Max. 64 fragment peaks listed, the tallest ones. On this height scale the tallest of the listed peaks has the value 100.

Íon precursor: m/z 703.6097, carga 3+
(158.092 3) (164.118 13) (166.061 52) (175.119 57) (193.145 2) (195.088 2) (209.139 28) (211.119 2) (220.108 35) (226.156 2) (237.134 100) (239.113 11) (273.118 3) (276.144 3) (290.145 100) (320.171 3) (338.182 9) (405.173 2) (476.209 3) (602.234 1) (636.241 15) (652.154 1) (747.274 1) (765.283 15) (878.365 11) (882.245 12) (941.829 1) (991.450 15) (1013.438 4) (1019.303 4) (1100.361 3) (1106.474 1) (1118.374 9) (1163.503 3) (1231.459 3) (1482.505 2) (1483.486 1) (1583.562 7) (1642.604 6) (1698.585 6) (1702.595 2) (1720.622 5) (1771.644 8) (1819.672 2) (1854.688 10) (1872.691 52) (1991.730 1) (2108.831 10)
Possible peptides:
#1 VHTEC(cam)C(cam)HGDLLEC(cam)ADDR, carrying a sodium ion in place of a proton (+21.982 Da) at an undetermined site - 0.90
Precursor neutral mass: 2107.807 Da
Assigned peaks: 237.134 is b2; 290.145 is y2; 175.119 is y1; 1872.691 is y15; 209.139 is a2; 765.283 is y6; 991.450 is y8; 636.241 is y5; 239.113 is internal HT; 878.365 is y7; 1854.688 is y15-H2O; 338.182 is b3; 1118.374 is b9; 1771.644 is y14; 476.209 is y4; 158.092 is y1-NH3; 1231.459 is b10; 320.171 is b3-H2O; 1100.361 is b9-H2O; 273.118 is y2-NH3; 1163.503 is y10; 405.173 is y3; 195.088 is internal HG; 1819.672 is b15; 211.119 is internal HT-CO; 1991.730 is y16-H2O; 1106.474 is y9; 747.274 is y6-H2O

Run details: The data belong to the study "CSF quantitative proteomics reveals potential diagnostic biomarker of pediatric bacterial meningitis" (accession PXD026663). Sample source (organism): Homo sapiens. Conditions of this sample: material: cerebrospinal fluid. Enzymatic digestion was performed using trypsin. The mass spectrometer used for acquisition was Q Exactive. The software merged each recognised isotope cluster into one peak at charge 1.